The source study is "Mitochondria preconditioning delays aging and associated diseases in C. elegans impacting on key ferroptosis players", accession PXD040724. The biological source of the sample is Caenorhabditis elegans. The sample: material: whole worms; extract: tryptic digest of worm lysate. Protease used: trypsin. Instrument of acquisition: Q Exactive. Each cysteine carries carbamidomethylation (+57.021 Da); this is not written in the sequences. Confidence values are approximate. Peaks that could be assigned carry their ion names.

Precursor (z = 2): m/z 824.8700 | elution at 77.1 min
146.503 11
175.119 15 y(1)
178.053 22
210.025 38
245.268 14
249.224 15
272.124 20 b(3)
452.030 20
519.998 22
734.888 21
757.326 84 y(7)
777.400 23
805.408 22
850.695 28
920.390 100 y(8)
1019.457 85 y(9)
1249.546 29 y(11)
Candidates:
- DGVQTEVYGSSGMYR, 0.90
PTMs: none; Formula: C69H105N19O26S; Theoretical neutral mass: 1647.7199 Da; Matched intensity: 59%; Bond coverage: 6 of 14; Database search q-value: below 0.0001; Residues whose order the peaks leave open: D1-V3, T5-E6, G9-Y14